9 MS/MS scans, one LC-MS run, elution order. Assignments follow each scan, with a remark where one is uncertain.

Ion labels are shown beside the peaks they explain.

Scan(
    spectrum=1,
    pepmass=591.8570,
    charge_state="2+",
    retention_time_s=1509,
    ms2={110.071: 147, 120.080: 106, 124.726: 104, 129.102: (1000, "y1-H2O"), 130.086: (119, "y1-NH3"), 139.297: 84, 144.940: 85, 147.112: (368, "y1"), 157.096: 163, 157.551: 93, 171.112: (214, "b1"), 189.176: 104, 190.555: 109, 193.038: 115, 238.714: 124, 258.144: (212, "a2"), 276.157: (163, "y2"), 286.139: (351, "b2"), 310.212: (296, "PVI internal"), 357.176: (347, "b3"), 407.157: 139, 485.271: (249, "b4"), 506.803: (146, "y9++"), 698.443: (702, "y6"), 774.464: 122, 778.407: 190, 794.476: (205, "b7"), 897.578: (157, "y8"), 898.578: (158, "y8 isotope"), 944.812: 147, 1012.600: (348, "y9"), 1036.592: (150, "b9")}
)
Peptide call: (+42.01)-KDAKPVILEK
P(correct): 85%
Close rivals: K(+42.01)DAKPVILEK - 5%
PTMs: acetylation on the N-terminus
Intensity explained: 74%
Precursor neutral mass: 1181.699 Da
Order not fixed by the main ion series: P5-I7

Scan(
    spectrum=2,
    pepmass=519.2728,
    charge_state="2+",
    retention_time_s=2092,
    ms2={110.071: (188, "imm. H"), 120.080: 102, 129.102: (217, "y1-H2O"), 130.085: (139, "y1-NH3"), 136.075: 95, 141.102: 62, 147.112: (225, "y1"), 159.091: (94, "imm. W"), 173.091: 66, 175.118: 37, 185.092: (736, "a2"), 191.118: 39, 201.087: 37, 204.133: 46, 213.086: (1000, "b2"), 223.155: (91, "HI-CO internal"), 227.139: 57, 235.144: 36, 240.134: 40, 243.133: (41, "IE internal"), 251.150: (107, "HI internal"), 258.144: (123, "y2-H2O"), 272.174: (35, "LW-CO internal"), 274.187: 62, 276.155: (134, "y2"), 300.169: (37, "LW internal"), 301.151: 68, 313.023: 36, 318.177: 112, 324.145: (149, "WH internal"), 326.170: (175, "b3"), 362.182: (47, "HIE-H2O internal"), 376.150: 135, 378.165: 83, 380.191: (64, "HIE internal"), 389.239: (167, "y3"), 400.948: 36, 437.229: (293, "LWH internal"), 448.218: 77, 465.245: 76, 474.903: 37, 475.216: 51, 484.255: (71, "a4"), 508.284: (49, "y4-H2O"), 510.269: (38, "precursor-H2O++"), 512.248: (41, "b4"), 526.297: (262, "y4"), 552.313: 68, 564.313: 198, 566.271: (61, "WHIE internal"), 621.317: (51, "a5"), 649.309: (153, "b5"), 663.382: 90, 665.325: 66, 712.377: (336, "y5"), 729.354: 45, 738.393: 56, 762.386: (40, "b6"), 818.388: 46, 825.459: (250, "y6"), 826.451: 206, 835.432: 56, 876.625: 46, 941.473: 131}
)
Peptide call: (+26.02)-ADLWHIEK
P(correct): 90%
PTMs: an acetaldehyde adduct on the N-terminus
Intensity explained: 69%
Precursor neutral mass: 1036.531 Da
Order not fixed by the main ion series: A1-D2

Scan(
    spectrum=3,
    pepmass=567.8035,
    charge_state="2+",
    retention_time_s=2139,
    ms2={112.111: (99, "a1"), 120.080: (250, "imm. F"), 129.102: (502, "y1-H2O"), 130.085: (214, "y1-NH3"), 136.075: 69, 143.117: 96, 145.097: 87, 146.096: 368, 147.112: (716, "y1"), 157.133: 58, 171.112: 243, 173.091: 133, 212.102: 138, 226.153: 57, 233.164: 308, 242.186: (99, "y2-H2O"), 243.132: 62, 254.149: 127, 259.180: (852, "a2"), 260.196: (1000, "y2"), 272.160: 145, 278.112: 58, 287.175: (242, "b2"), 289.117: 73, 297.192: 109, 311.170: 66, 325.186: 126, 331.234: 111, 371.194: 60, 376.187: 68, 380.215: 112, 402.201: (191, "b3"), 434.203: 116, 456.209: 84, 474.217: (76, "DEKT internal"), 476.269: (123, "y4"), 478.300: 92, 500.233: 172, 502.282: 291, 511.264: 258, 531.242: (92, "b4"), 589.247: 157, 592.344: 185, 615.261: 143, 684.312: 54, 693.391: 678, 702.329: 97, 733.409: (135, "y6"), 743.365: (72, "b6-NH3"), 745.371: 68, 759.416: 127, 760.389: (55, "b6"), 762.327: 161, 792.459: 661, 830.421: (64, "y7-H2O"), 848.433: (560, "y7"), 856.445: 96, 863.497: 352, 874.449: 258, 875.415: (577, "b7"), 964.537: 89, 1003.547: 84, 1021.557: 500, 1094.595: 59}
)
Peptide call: (+26.02)-LFDEKTDIK
P(correct): 45%
Close rivals: another sequence or form - 55%
Precursor neutral mass: 1133.592 Da

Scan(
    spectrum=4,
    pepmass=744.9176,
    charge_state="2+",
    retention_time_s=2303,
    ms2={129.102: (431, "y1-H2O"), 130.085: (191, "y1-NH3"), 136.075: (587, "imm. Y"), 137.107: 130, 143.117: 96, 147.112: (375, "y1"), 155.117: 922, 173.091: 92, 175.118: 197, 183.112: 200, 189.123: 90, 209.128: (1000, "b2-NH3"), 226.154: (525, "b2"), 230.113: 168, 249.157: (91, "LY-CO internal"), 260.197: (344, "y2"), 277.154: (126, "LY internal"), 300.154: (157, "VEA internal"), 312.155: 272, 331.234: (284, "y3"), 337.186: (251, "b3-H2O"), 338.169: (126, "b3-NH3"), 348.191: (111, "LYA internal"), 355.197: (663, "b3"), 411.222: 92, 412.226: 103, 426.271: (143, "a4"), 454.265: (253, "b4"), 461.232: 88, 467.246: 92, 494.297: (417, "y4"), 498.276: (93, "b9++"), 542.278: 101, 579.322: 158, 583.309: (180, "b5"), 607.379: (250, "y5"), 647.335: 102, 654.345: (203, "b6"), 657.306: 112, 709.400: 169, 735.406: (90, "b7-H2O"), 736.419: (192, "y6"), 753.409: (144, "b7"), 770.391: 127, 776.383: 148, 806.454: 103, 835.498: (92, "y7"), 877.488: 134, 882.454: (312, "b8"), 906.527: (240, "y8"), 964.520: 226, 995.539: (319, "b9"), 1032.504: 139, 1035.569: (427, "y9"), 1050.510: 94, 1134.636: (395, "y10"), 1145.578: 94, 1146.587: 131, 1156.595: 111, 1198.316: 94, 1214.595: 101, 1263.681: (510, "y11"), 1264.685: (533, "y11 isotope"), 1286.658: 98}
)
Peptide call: (+26.02)-AKEVEAVELYALK
P(correct): 85%
Close rivals: another sequence or form - 15%
PTMs: an acetaldehyde adduct on the N-terminus
Intensity explained: 68%
Precursor neutral mass: 1487.821 Da
Order not fixed by the main ion series: A1-K2

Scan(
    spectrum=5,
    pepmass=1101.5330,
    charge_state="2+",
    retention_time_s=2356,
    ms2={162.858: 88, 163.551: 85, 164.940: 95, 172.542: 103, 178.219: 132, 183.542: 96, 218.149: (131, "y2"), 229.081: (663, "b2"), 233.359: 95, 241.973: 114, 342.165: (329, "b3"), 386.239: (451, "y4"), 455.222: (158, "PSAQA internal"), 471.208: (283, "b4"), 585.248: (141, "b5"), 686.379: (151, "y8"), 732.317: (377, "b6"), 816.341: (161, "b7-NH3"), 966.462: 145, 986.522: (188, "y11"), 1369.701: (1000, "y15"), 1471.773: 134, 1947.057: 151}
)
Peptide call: (+26.02)-SDIENFTPSAQAQTAASAPAAK
P(correct): 40%
Close rivals: another sequence or form - 60%
Precursor neutral mass: 2201.051 Da

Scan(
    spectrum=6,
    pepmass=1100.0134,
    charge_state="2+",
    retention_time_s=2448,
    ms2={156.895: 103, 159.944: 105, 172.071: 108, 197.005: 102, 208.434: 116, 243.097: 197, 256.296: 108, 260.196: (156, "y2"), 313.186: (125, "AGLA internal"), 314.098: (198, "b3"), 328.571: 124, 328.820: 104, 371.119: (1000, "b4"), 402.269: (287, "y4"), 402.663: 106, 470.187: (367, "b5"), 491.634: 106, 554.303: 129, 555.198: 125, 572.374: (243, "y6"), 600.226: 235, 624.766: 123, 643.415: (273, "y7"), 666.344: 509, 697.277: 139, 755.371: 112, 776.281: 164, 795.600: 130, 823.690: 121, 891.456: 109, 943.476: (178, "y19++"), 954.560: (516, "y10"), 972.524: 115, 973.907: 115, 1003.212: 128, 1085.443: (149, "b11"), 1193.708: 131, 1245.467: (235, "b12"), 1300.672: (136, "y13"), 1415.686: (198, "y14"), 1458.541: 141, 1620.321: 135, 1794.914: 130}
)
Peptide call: (+26.02)-DGDGVADKDDAC(+57.02)PDVAGLAALK
P(correct): 90%
PTMs: an acetaldehyde adduct on the N-terminus and carbamidomethylation on C12
Intensity explained: 50%
Precursor neutral mass: 2198.012 Da
Order not fixed by the main ion series: D1-D3, A6-K8, D10-A11, P13-V15, G17-L18, L21-K22

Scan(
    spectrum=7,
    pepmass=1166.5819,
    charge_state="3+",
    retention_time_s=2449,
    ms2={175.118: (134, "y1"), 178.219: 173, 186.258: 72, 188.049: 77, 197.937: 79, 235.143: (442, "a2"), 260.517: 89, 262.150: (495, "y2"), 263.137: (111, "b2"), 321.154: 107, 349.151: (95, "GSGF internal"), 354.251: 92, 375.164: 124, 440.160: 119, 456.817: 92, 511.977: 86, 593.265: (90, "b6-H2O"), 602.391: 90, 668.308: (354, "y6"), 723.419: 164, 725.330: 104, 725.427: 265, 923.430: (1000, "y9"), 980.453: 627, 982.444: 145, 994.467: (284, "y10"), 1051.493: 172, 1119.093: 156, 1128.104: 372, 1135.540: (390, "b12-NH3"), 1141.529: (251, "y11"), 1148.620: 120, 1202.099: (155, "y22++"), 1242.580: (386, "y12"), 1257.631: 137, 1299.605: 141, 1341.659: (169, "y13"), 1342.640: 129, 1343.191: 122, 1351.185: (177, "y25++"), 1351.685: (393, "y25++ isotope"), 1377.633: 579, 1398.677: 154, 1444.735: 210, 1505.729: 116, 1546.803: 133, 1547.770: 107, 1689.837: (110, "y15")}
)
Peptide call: YVGSGFSVGLQGSVNKIDK(+57.02)YVTFAPSAPGHDSR
P(correct): 25%
Close rivals: YVGSGFSVGLQGSVNK(+57.02)IDKYVTFAPSAPGHDSR - 10%; another sequence or form - 65%
Precursor neutral mass: 3496.724 Da

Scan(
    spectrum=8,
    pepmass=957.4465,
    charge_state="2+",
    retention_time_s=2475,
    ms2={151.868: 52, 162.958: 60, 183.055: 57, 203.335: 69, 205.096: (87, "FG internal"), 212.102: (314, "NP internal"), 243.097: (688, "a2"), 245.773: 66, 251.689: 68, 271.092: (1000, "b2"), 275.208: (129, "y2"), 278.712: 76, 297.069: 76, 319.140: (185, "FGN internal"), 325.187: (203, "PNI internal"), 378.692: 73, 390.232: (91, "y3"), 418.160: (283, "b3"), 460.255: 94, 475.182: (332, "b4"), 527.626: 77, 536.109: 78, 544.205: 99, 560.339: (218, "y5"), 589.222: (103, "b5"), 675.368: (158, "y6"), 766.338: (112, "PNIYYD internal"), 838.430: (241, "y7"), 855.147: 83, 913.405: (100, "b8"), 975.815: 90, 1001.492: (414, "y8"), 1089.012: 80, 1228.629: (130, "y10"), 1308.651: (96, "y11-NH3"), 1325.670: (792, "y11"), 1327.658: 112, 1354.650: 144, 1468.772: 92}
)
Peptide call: (+26.02)-DEFGNPNIYYDGLDKK
P(correct): 90%
PTMs: an acetaldehyde adduct on the N-terminus
Intensity explained: 79%
Precursor neutral mass: 1912.878 Da
Order not fixed by the main ion series: D1-E2, N7-I8, G12-L13

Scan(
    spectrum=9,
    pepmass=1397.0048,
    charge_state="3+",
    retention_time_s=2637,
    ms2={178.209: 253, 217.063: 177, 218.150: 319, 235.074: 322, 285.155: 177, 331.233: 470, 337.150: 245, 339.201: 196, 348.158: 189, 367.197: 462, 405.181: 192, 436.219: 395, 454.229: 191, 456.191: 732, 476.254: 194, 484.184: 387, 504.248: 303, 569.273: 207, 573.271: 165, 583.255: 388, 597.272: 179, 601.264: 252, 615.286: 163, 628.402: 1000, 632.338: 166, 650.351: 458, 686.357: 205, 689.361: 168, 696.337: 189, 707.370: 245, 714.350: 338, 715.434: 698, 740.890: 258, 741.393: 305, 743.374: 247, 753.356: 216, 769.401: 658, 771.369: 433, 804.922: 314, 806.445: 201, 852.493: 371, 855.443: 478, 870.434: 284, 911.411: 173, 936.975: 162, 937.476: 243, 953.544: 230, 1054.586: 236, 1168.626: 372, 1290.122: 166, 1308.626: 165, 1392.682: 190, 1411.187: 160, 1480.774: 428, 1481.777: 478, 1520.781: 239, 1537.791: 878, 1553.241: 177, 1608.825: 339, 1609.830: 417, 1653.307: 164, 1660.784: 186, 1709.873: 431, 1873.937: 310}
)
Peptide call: none found
Precursor neutral mass: 4187.993 Da

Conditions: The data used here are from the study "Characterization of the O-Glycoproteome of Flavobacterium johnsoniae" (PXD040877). Sample from Flavobacterium johnsoniae UW101. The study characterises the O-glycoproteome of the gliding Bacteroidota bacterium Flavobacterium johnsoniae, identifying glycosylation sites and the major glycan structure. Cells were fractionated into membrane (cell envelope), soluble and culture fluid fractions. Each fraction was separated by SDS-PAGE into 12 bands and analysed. Cells fractionated into membrane, soluble and culture fluid; SDS-PAGE, 12 gel bands excised, in-gel trypsin digestion; label-free LC-MS/MS on Orbitrap Fusion Lumos. The sample: strain: UW101; extract: SDS-PAGE gel bands, trypsin digest. The peptides result from digestion with trypsin. What were the spectra measured on? Orbitrap Fusion Lumos.